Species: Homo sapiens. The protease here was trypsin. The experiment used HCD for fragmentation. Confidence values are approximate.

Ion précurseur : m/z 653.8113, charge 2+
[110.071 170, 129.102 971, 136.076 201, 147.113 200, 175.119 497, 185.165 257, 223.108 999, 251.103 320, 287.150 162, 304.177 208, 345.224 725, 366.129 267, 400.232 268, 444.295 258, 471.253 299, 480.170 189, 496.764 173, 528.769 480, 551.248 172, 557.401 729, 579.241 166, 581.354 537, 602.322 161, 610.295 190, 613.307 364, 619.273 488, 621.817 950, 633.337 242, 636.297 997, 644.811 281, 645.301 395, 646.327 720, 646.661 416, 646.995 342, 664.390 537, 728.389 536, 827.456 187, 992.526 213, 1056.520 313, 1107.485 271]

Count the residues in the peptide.
The peptide has 11 residues.

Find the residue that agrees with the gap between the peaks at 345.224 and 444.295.
A gap of 99.071 fits valine (V), residue mass 99.068.

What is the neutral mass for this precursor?
1305.608 Da; that is (m/z − 1.00728) times 2.

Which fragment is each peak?
mz,ion
223.11,a2
621.82,p-CH4SO^2
345.22,y3
581.35,y5
664.39,y6-CH4SO
728.39,y6
175.12,y1
528.77,y9^2
645.30,p-NH3^2
251.10,b2
1056.52,y9
471.25,y8^2
644.81,p-H2O^2
366.13,b3
444.30,y4
992.53,y9-CH4SO
136.08,imm Y
610.30,y10^2
480.17,b4
827.46,y7
496.76,y9-CH4SO^2
551.25,a5
110.07,imm H
579.24,b5

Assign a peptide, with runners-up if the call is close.
SYDNVM(ox)HVGLR
Conf.: near certain

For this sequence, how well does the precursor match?
The mass error is -4.2 ppm, as the calculated m/z is 653.8141.

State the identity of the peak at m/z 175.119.
You are looking at y1 at m/z 175.119, which corresponds to the last residue (R), charge 1+.

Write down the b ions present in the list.
b2, b3, b4 and b5.